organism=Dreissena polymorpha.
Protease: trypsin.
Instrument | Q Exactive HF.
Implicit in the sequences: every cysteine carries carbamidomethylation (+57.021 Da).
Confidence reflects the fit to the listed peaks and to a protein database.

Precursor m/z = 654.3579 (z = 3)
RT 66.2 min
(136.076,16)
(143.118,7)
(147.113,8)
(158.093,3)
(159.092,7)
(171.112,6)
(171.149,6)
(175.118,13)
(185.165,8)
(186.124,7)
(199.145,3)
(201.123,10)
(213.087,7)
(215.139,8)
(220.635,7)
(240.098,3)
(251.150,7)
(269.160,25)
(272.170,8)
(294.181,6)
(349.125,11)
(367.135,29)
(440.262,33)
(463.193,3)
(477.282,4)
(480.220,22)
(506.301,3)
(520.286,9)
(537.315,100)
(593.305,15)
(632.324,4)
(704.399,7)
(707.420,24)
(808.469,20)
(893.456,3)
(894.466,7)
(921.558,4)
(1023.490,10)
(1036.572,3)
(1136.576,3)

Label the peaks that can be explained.
175.118 -> y1 | 272.170 -> y2 | 440.262 -> y4 | 220.635 -> y4++ | 537.315 -> y5 | 269.160 -> y5++ | 707.420 -> y7 | 808.469 -> y8 | 921.558 -> y9 | 1036.572 -> y10 | 367.135 -> b3 | 480.220 -> b4 | 593.305 -> b5 | 158.093 -> y1-NH3 | 520.286 -> y5-NH3 | 349.125 -> b3-H2O | 463.193 -> b4-NH3 | 632.324 -> b6-H2O | 1023.490 -> b9-NH3 | 1136.576 -> b10-NH3 | 143.118 -> int(LG-CO) | 171.112 -> int(LG) | 186.124 -> int(GK) | 215.139 -> int(LT) | 251.150 -> int(HL)

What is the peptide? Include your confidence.
DNHLLGKFDLTGIPPAPR, probability 0.99